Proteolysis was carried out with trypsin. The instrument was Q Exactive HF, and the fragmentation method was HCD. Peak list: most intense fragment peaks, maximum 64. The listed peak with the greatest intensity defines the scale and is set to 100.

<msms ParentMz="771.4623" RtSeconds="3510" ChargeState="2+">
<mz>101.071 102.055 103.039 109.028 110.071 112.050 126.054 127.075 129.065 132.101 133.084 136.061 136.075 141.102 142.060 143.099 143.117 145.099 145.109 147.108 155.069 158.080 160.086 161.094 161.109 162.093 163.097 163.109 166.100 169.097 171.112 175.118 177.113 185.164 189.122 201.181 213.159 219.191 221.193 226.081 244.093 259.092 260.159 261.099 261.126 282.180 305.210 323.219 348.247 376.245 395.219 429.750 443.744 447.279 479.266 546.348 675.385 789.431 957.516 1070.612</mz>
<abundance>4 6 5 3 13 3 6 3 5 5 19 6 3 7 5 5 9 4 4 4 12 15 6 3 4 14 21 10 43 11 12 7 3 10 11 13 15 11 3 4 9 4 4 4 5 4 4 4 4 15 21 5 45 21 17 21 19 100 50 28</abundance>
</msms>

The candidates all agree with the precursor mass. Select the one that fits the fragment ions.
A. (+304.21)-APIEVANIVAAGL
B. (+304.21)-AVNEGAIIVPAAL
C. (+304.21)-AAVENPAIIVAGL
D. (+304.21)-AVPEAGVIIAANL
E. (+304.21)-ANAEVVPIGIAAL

Choice C ((+304.21)-AAVENPAIIVAGL). Count of matched b and y ions: 4 for A, 2 for B, 10 for C, 2 for D and 3 for E.

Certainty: 99%
Marked peaks:
m/z 132.101: y1
m/z 189.122: y2
m/z 260.159: y3
m/z 376.245: b1
m/z 447.279: b2
m/z 546.348: b3
m/z 675.385: b4
m/z 789.431: b5
m/z 957.516: b7
m/z 1070.612: b8
m/z 171.112: y2-18
m/z 348.247: a1
m/z 282.180: int(PAI)
m/z 102.055: imm E
m/z 305.210: cleaved tag